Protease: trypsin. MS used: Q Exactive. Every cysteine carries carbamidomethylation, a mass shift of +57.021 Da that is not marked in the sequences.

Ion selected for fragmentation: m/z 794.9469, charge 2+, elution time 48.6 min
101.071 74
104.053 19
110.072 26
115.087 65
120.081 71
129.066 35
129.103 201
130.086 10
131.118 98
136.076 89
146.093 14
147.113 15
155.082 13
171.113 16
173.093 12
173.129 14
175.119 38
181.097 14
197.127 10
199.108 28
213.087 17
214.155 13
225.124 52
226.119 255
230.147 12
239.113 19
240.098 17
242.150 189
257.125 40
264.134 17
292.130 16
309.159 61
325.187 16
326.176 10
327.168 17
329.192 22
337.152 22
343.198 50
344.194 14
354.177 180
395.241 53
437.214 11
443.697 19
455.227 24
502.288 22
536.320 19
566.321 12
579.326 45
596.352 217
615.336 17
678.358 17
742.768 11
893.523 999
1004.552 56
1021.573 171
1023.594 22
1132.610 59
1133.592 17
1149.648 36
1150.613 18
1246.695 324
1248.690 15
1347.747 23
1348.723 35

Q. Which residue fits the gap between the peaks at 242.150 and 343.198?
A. The spacing comes out at 101.048. That corresponds to threonine (T), residue mass 101.048.

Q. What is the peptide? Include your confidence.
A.
  LQTPQQPSLPGLGPR - 99%

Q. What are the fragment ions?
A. 893.523 (y9+), 1246.695 (y12+), 226.119 (internal PQ), 596.352 (y6+), 242.150 (b2+), 354.177 (internal PQQ), 1021.573 (y10+), 101.071 (Q immonium), 1132.610 (y11-NH3+), 1004.552 (y10-NH3+), 225.124 (b2-NH3+), 343.198 (b3+), 579.326 (y6-NH3+), 257.125 (internal QQ), 175.119 (y1+), 1149.648 (y11+), 199.108 (internal TP), 455.227 (internal QTPQ), 1347.747 (y13+), 329.192 (y3+), 502.288 (y10-H2O++), 615.336 (y12-NH3++), 678.358 (b6-H2O+), 327.168 (internal QTP), 171.113 (internal GL), 325.187 (b3-H2O+), 181.097 (internal TP-H2O), 155.082 (internal PG), 214.155 (a2+), 566.321 (y11-H2O++), 326.176 (b3-NH3+)

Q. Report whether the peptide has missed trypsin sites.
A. No.